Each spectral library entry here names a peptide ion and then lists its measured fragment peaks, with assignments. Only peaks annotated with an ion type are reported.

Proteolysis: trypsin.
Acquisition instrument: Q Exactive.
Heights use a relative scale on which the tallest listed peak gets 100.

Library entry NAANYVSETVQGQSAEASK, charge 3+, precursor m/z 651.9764
129.102 100 y1-H2O, 186.087 94 b2, 777.373 93 y8, 888.404 56 y9-NH3, 592.294 56 y6
305.182 52 y3, 158.092 51 a2, 534.230 46 b5, 136.076 38 immonium Y, 234.145 36 y2
905.431 33 y9, 434.224 31 y4, 257.124 30 b3, 173.128 28 internal-TV-CO, 505.264 26 y5
141.066 25 internal-SA-H2O, 633.299 23 b6, 147.113 23 y1, 349.151 23 internal-ANY, 288.119 23 internal-SAE
217.082 22 internal-SE, 616.268 21 b6-NH3, 169.060 20 b2-NH3, 517.201 20 b5-NH3, 159.076 20 internal-SA
444.214 19 y9-H2O²⁺, 278.113 19 internal-NY, 887.418 18 y9-H2O, 377.182 18 internal-NYV, 703.320 18 y7-NH3
130.086 17 y1-NH3, 201.087 16 internal-AE, 201.123 16 internal-TV, 250.119 15 internal-NY-CO, 228.135 15 internal-VQ
216.134 14 y2-H2O, 199.072 14 internal-SE-H2O, 240.097 14 b3-NH3, 720.346 14 y7, 270.108 12 internal-SAE-H2O
354.137 11 b4-NH3
Confidence: 99%

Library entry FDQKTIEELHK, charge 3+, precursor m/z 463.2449
120.081 100 immonium F, 129.102 34 y1-H2O, 284.172 14 y2, 266.161 12 y2-H2O, 869.471 10 y7
235.107 8 a2, 655.341 8 y5, 251.150 6 internal-LH, 244.093 6 internal-DQ, 147.113 6 y1
130.086 5 y1-NH3, 397.255 5 y3, 768.424 5 y6, 526.298 5 y4, 637.332 5 y5-H2O
851.464 4 y7-H2O, 263.102 4 b2, 187.144 4 internal-TI-CO, 215.139 3 internal-TI, 509.232 3 internal-EELH
620.306 3 b5, 508.288 2 y4-H2O, 380.194 2 internal-ELH, 554.314 2 y9-H2O²⁺, 391.162 2 b3
223.155 2 internal-LH-CO, 197.129 2 internal-TI-H2O, 997.562 2 y8, 259.092 2 internal-EE, 602.294 2 b5-H2O
243.134 2 internal-IE, 257.161 2 internal-QK
Confidence: 99%

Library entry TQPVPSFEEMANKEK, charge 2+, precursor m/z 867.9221
230.114 100 b2, 129.102 70 y1-H2O, 1309.614 47 y11, 655.308 36 y11²⁺, 212.103 20 b2-H2O
720.366 17 y6, 327.166 15 b3, 120.081 13 immonium F, 849.411 11 y7, 147.113 11 y1
589.336 10 y5, 1505.742 10 y13, 461.205 10 internal-PSFE, 1292.593 10 y11-NH3, 590.246 9 internal-PSFEE
213.087 9 b2-NH3, 518.291 9 y4, 258.144 9 y2-H2O, 1212.573 8 y10, 1125.532 8 y9
130.086 8 y1-NH3, 978.460 8 y8
Confidence: 99%

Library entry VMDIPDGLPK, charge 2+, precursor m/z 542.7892
244.166 100 y2, 203.121 81 a2, 626.351 53 y6, 346.143 47 b3, 270.108 42 internal-PDG
383.192 31 internal-IPDG, 201.123 25 internal-DI-CO, 129.102 25 y1-H2O, 231.116 25 b2, 414.271 23 y4
226.155 21 y2-H2O, 247.075 16 internal-MD, 854.462 15 y8, 213.087 13 internal-PD, 147.113 11 y1
739.435 11 y7, 183.149 8 internal-IP-CO, 229.118 5 internal-DI, 130.087 5 y1-NH3, 985.496 4 y9
357.251 4 y3, 211.143 4 internal-IP, 529.299 3 y5, 360.159 3 internal-MDI, 219.080 3 internal-MD-CO
185.091 2 internal-PD-CO
Confidence: 99%